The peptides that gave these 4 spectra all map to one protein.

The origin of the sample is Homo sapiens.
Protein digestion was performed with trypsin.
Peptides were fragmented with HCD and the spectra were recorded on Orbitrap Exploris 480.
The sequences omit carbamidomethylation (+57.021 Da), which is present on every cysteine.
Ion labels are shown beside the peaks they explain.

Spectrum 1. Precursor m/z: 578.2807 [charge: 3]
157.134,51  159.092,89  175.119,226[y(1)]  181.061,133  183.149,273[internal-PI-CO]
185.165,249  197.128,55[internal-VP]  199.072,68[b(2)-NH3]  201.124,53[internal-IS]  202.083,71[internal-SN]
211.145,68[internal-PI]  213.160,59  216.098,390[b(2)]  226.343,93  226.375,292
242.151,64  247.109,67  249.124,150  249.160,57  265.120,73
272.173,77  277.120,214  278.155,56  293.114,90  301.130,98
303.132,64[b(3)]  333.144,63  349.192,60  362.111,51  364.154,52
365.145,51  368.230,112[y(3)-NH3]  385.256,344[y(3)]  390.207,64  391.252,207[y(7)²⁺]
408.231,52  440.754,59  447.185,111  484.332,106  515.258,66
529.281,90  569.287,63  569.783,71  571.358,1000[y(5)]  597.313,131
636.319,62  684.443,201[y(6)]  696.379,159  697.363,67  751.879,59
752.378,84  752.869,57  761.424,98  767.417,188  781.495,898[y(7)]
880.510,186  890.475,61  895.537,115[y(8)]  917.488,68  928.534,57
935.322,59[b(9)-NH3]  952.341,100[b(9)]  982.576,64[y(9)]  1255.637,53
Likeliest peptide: SQSSSNCSNPISVPLR (secure)

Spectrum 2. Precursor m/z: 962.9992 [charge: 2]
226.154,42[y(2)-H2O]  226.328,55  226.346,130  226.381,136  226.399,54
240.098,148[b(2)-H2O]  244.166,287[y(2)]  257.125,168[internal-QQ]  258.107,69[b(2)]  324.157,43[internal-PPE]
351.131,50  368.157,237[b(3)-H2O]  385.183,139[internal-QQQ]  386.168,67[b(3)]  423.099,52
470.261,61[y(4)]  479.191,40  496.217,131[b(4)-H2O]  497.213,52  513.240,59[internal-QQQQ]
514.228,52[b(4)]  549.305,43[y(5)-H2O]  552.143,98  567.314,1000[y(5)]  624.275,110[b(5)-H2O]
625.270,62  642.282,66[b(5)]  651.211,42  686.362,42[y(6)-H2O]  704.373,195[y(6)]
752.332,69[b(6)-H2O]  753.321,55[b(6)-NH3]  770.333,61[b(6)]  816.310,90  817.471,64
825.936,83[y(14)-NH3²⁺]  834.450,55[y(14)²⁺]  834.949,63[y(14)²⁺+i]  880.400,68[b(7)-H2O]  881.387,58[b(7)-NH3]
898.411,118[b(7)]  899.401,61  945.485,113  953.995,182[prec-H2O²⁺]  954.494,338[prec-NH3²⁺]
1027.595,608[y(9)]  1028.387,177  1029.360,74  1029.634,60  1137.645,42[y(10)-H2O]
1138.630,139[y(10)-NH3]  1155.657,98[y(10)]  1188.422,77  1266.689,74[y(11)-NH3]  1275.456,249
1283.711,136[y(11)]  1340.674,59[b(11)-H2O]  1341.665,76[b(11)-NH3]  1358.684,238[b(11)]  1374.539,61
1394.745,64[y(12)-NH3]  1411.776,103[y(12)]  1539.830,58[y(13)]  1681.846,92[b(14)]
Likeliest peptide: EQQQQQQPLLHPPEPK (secure)
Probably mixed in: CDM[+15.9949]EVSCPDGYTCCR/2 at m/z 963.33, with 423.099: b(3) | 552.143: b(4) | 651.211: b(5) | 816.310: y(6) | 1188.422: y(9) | 1275.456: y(10)

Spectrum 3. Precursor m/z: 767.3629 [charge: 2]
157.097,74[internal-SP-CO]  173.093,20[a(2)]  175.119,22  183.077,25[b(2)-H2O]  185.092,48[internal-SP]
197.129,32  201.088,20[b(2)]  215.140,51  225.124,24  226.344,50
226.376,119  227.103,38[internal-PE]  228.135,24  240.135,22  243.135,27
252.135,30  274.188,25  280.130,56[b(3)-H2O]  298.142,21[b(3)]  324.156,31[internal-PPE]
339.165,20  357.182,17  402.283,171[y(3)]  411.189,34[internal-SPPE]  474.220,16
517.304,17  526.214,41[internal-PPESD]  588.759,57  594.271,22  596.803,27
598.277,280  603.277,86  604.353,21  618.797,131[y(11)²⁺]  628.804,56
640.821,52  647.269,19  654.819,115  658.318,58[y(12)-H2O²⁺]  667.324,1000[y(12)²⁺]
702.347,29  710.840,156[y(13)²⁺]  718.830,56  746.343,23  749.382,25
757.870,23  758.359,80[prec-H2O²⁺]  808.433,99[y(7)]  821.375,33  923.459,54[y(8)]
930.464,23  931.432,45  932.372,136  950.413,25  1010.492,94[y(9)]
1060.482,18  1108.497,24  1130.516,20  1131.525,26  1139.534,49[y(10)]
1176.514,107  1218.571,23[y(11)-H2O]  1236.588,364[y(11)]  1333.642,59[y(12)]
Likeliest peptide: [+42.0106]-ASPPESDGFSDVRK (secure)

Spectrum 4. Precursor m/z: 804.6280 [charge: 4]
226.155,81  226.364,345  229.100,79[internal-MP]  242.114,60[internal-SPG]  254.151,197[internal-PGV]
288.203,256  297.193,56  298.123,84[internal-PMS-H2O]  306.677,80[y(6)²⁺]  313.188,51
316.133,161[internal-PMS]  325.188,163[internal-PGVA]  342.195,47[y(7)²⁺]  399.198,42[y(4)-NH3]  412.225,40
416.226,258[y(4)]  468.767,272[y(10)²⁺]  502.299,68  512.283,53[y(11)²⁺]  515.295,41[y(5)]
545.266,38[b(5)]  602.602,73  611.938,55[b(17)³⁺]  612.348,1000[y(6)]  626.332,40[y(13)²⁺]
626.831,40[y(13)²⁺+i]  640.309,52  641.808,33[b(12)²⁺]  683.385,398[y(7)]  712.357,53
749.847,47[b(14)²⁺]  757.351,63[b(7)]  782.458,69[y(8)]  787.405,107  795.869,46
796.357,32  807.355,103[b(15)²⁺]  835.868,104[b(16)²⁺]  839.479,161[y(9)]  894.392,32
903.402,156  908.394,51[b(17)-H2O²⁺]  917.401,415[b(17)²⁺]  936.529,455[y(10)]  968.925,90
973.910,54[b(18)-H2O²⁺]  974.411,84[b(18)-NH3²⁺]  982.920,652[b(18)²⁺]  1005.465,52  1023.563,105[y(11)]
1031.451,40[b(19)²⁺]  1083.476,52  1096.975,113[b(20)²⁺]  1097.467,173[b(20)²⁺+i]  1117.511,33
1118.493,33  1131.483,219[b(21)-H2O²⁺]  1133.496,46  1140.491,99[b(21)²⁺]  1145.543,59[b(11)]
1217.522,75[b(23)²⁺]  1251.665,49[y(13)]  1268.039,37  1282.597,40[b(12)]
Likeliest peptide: GGHHRPDSSTLHTDDGYMPMSPGVAPVPSGR (secure)

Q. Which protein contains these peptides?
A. Insulin receptor substrate 1 (IRS1, P35568).

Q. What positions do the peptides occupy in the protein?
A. ASPPESDGFSDVRK (2-15), SQSSSNCSNPISVPLR (270-285), GGHHRPDSSTLHTDDGYMPMSPGVAPVPSGR (596-626), EQQQQQQPLLHPPEPK (876-891).

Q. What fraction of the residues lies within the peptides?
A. Of the 1242 residues in the protein, the peptides cover 77, or 6%.